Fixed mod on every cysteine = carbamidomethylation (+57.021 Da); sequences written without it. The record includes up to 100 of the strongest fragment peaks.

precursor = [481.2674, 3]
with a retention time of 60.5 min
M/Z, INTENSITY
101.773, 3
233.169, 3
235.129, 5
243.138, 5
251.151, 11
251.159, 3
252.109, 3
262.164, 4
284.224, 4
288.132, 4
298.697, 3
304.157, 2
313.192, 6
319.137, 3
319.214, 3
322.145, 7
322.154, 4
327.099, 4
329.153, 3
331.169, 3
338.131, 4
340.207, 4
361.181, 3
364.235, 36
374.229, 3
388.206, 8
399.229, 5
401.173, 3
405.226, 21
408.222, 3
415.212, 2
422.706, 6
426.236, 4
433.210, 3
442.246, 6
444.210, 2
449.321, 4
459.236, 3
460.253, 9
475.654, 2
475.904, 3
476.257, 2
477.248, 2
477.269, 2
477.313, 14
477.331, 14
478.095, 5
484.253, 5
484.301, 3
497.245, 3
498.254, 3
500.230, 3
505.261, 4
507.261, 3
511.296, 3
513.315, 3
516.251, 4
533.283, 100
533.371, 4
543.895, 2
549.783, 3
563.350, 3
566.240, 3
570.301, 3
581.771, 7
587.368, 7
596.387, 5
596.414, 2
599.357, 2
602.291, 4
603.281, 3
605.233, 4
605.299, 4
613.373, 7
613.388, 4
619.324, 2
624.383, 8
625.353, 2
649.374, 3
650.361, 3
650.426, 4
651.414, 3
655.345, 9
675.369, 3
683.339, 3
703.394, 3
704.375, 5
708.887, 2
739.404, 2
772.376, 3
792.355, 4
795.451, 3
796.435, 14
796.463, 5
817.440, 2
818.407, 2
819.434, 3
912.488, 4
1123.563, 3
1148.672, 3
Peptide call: LHLIFDGIGAMVR
Certainty: very high, 99%
Molecular formula: C66H108N18O16S | Theoretical neutral mass: 1440.7911 Da | Intensity explained: 44% | Bond coverage: 9 of 12 | Measured neutral mass: 1440.780 Da | Order not shown by the fragments: L1-H2, M11-R13
Peak assignments:
  251.151 b2
  364.235 b3
  388.206 y3-NH3
  405.226 y3
  449.321 a4
  459.236 y4-NH3
  476.257 y4
  477.313 b4
  516.251 y5-NH3
  533.283 y5
  596.387 a5
  624.383 b5
  625.353 b12-H2O 2+
  703.394 y7
  739.404 b6
  796.435 b7
  818.407 y8

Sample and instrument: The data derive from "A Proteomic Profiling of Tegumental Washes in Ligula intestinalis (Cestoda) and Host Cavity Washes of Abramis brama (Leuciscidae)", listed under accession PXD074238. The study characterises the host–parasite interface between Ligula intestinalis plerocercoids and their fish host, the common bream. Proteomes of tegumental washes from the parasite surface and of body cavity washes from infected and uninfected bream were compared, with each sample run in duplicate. Sample conditions: extract: PBS wash with protease inhibitors. Proteins were digested with trypsin. The data come from timsTOF Pro.